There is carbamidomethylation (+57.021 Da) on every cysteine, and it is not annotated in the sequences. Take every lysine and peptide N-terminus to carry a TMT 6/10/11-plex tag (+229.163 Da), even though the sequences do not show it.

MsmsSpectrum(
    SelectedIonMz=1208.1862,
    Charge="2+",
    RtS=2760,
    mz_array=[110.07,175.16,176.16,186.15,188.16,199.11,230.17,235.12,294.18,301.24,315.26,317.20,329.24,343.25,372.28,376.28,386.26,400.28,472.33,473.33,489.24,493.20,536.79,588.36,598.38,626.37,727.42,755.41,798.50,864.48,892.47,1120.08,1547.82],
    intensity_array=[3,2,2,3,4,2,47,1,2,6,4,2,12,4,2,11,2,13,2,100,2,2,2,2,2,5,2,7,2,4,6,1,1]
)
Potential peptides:
1. VAPEEHPTLLTEAPLN[Deamidated]PK - 0.99
Modifications: deamidation on N16 | Formula: C104[13C]8H181N23[15N]2O33 | Precursor mass error: +4.8 ppm | Intensity explained: 88% | Bonds covered: 9 of 17 | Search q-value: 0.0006 | Neutral mass: 2414.358 Da | Residues whose order the peaks leave open: P3-E4, P7-A13, P14-L15
Marked peaks: y1 (376.28), y2 (473.33), y3 (588.36), y5 (798.50), b1 (329.24), b2 (400.28), b4 (626.37), b5 (755.41), b6 (892.47), a1 (301.24), a2 (372.28), a4 (598.38), a5 (727.42), a6 (864.48), internal-PT (199.11), internal-HP (235.12), internal-PEEH (493.20), immonium H (110.07), intact tag (230.17)

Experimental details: The sample was taken from Mus musculus. Sample conditions: strain: C57BL/6 background; material: tibialis anterior muscle; health: mixed: healthy and Duchenne muscular dystrophy models; time: 80 weeks of age; multiplexed genotypes: wild type, mdx, mdx52 (3 mice each); fraction: IEF fraction 40. The proteins underwent trypsin digestion. The instrument was Q Exactive, and the fragmentation method was HCD.